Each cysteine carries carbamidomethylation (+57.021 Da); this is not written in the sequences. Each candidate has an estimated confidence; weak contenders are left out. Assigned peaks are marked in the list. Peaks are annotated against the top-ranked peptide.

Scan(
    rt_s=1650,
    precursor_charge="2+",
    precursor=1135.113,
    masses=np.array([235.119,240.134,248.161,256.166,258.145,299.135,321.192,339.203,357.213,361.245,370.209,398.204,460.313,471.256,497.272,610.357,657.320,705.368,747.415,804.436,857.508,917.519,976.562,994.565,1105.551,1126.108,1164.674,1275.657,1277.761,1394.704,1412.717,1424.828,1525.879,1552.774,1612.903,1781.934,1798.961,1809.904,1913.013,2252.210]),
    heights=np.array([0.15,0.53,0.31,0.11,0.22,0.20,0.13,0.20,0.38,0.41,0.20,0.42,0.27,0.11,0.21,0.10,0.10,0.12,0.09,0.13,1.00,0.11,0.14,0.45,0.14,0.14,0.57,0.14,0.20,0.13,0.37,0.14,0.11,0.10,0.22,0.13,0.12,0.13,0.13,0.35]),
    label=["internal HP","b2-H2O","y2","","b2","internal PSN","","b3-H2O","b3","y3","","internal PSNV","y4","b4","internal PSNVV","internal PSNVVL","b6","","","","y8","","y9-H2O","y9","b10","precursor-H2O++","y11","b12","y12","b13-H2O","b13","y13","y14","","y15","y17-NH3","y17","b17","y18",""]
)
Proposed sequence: EKVNGESTFIGIHPSNVVLTK
Probability: 99%
Alternatives: none in contention
Modifications: none; Elemental formula: C101H165N27O32; Matched intensity: 85%; Backbone bonds with an ion: 13 of 20; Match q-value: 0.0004; From protein: 60S ribosomal protein L26, putative (PF3D7_0312800, O77364); Taxon: Plasmodium falciparum; Observed mass: 2268.211 Da; Residues the ladder does not order: E1-K2, G5-E6, G11-I12, P14-V17, T20-K21

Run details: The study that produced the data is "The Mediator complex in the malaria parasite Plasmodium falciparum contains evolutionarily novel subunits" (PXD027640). The sample under study is from Plasmodium falciparum 3D7. Recorded for this sample: strain: 3D7; genotype: PfMed31 HA-tagged; treatment: bait: PfMed31-HA. Enzyme used for proteolysis: trypsin. Spectra from Q Exactive.